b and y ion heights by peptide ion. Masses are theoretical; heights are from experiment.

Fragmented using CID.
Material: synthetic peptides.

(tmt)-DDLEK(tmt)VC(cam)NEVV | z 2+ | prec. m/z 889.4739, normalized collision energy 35
345.20 15 b1
460.24 14 y4
530.31 6 b5++
573.31 3 b3
579.84 9 b6++
603.32 3 y8++
659.87 12 y9++
702.35 11 b4
716.88 22 b8++
717.38 2 y10++
719.34 1 y6
781.40 100 b9++
830.93 73 b10++
1059.61 5 b5
1076.60 7 y7
1158.68 6 b6
1205.64 2 y8
1318.72 11 y9
1432.75 5 b8
1433.75 5 y10

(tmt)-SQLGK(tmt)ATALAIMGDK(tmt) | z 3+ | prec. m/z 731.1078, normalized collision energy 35
317.20 7 b1
340.19 2 y4++
376.28 54 y1
396.73 1 y5++
432.25 1 y6++
445.26 4 b2
486.82 9 b5++
488.79 5 y7++
491.30 7 y2
522.33 11 b6++
524.31 3 y8++
548.32 26 y3
558.34 11 b3
572.86 19 b7++
574.83 3 y9++
608.38 29 b8++
610.35 4 y10++
615.37 5 b4
664.92 73 b9++
679.36 42 y4
700.44 100 b10++
756.98 60 b11++
788.98 6 y11++
792.45 21 y5
817.49 14 y12++
822.50 19 b12++
851.01 8 b13++
863.49 20 y6
874.03 6 y13++
908.52 47 b14++
938.06 7 y14++
972.62 9 b5
976.57 9 y7
1043.66 2 b6
1047.61 5 y8
1144.71 6 b7
1148.65 4 y9
1215.75 2 b8
1219.69 2 y10

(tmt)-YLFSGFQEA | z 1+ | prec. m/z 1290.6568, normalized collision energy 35
393.23 9 b1
506.32 27 b2
653.39 38 b3
740.42 29 b4
785.35 2 y7
797.44 30 b5
898.43 4 y8
944.51 59 b6
1072.57 77 b7
1201.61 100 b8

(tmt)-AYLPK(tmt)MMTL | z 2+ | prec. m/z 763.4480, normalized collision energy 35
301.21 20 b1
464.27 49 b2
516.34 26 b5++
577.35 55 b3
581.86 46 b6++
647.38 53 b7++
674.41 2 b4
697.90 64 b8++
852.49 4 y5
949.54 100 y6
1031.67 2 b5
1062.63 24 y7
1162.71 1 b6
1225.69 25 y8

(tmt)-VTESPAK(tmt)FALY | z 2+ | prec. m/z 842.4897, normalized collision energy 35
329.24 9 b1
430.29 5 b2
559.33 19 b3
586.36 22 b7++
627.85 1 y9++
646.36 25 b4
659.89 34 b8++
695.41 100 b9++
743.41 1 b5
751.95 74 b10++
814.45 3 b6
870.53 4 y5
941.57 2 y6
1038.62 22 y7
1125.65 21 y8
1254.69 4 y9
1355.74 18 y10

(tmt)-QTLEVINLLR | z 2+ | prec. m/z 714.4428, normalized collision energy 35
288.20 2 y2
358.23 35 b1
401.29 5 y3
459.28 19 b2
515.33 12 y4
572.36 24 b3
628.41 18 y5
701.40 79 b4
727.48 55 y6
800.47 77 b5
856.53 39 y7
913.56 42 b6
969.61 40 y8
1027.60 43 b7
1070.66 100 y9
1140.68 44 b8
1253.77 36 b9

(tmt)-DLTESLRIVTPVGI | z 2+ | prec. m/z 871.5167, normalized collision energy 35
345.20 34 b1
385.24 21 y4
458.28 15 b2
484.32 1 y9++
486.29 15 y5
522.80 32 b7++
527.83 8 y10++
559.33 20 b3
579.34 14 b8++
585.36 1 y6
592.36 1 y11++
628.87 24 b9++
642.88 14 y12++
679.40 42 b10++
688.37 39 b4
698.44 4 y7
699.42 4 y13++
727.92 35 b11++
775.40 23 b5
777.46 100 b12++
805.97 92 b13++
854.55 18 y8
888.49 8 b6
967.63 13 y9
1044.59 11 b7
1054.66 49 y10
1157.67 10 b8
1183.70 21 y11
1256.74 39 b9
1284.75 41 y12
1357.79 49 b10
1397.84 41 y13
1553.91 3 b12
1610.93 1 b13

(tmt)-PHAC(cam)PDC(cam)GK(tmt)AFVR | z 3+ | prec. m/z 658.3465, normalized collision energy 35
348.18 2 b4++
421.26 1 y3
454.22 2 b6++
464.28 5 b2
492.29 2 y4
534.23 100 b7++
535.32 17 b3
562.74 2 b8++
591.32 1 y8++
639.84 23 y9++
695.35 7 b4
719.86 7 y10++
741.37 4 b9++
755.38 11 y11++
776.89 5 b10++
823.91 4 y12++
849.55 1 y5
850.43 10 b11++
899.96 13 b12++
906.57 3 y6
907.43 43 b6
1066.60 3 y7
1067.46 2 b7
1278.68 3 y9

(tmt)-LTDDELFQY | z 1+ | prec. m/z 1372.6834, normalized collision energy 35
444.30 3 b2
559.33 28 b3
674.36 60 b4
803.40 53 b5
916.48 70 b6
1063.55 81 b7
1191.61 100 b8

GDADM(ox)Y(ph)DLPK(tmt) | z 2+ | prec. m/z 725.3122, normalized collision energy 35
376.28 9 y1
472.74 5 y5++
473.33 100 y2
506.16 4 b5
546.26 7 y6++
586.41 9 y3
603.77 6 y7++
639.29 6 y8++
696.80 2 y9++
701.44 10 y4
749.18 3 b6
864.21 7 b7
944.47 8 y5
977.30 44 b8
1074.35 3 b9
1091.50 1 y6

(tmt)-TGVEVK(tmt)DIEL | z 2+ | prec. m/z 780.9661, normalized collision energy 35
331.22 3 b1
388.24 3 b2
473.29 2 y6++
487.31 4 b3
489.26 5 y4
536.84 7 b6++
537.82 4 y7++
587.35 2 y8++
594.36 100 b7++
616.35 13 b4
650.90 19 b8++
846.51 3 y5
945.58 3 y6
1074.62 3 y7
1187.70 1 b7

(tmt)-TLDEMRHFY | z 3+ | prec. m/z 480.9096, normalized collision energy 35
182.08 9 y1
329.15 23 y2
331.22 2 b1
377.18 44 y5++
441.70 33 y6++
444.30 3 b2
466.21 17 y3
488.26 16 b6++
499.21 1 y7++
555.76 2 y8++
556.79 100 b7++
559.33 43 b3
622.31 4 y4
630.32 63 b8++
688.37 24 b4
753.35 2 y5
819.41 1 b5
975.51 2 b6

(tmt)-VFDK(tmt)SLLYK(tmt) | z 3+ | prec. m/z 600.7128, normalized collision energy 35
329.24 19 b1
376.28 49 y1
383.26 1 y4++
474.80 18 b4++
476.31 7 b2
518.32 35 b5++
539.34 45 y2
574.86 75 b6++
591.33 100 b3
605.40 49 y6++
631.40 52 b7++
652.42 39 y3
662.92 10 y7++
712.93 44 b8++
736.45 93 y8++
765.51 13 y4
852.54 12 y5
1035.62 3 b5
1148.71 2 b6
1261.79 2 b7
1471.89 1 y8